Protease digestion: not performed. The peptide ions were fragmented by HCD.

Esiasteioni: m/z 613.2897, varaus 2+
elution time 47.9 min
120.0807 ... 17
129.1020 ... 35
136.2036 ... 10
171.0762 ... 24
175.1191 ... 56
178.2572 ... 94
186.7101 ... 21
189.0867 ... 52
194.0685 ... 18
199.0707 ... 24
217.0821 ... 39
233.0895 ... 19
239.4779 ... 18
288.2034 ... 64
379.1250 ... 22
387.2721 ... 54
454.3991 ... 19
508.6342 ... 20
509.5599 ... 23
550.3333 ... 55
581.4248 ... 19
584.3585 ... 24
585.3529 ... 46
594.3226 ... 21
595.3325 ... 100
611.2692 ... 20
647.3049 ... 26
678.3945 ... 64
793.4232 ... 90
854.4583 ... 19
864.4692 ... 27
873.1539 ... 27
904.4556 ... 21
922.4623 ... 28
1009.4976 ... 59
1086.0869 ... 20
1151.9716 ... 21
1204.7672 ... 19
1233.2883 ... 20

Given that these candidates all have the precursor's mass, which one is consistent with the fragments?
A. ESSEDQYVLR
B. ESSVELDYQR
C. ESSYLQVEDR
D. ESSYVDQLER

Chosen: A (ESSEDQYVLR).

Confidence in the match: 99%
Peaks accounted for:
* 793.4232 = y6
* 288.2034 = y2
* 678.3945 = y5
* 1009.4976 = y8
* 175.1191 = y1
* 550.3333 = y4
* 387.2721 = y3
* 189.0867 = a2
* 217.0821 = b2
* 922.4623 = y7
* 199.0707 = b2-18
* 904.4556 = y7-18